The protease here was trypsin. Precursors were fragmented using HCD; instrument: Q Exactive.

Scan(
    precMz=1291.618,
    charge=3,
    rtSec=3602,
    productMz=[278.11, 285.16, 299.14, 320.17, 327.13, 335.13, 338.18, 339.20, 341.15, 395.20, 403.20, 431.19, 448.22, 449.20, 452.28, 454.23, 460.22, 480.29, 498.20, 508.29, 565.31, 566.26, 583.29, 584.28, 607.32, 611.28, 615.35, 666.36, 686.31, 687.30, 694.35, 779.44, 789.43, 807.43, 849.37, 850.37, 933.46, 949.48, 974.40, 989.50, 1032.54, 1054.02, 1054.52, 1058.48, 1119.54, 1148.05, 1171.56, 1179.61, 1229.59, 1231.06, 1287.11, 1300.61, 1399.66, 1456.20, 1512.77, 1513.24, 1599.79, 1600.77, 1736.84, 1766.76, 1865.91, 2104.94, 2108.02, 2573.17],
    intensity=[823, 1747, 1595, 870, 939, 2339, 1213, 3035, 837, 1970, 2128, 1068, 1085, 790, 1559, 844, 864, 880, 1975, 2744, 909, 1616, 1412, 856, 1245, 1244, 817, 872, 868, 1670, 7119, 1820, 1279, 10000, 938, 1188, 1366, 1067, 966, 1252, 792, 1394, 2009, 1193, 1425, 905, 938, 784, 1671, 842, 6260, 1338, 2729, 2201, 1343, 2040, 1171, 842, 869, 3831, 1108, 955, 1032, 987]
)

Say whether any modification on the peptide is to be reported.
None to report.

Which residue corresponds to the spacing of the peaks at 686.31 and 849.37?
A gap of 163.06 fits tyrosine (Y), residue mass 163.06.

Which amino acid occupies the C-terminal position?
Tyrosine, i.e. Y.

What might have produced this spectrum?
LSHGLGEIPQFSWFHQIEMGYDPQLIYYNGIGY (confident, 98%)

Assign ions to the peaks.
mz,ion
278.11,YN internal
285.16,NGI internal
299.14,YY-CO internal
320.17,b3-H2O
327.13,YY internal
335.13,YNG internal
338.18,b3
339.20,IPQ internal
341.15,DPQ internal
395.20,b4
431.19,IEMG internal
448.22,YNGI internal
452.28,PQLI internal
454.23,DPQL internal
460.22,PQFS internal
480.29,a5
498.20,YYNG internal
508.29,b5
565.31,b6
615.35,PQLIY internal
666.36,a7
686.31,y6
694.35,b7
779.44,a8
789.43,b8-H2O
807.43,b8
849.37,y7
989.50,b17(2+)
1032.54,b10
1054.02,b18(2+)
1054.52,b18(2+)+i
1119.54,b19(2+)
1148.05,b20(2+)
1179.61,b11
1229.59,b21(2+)
1287.11,b22(2+)
1399.66,b24(2+)
1456.20,b25(2+)
1599.79,b14
1736.84,b15
2573.17,b22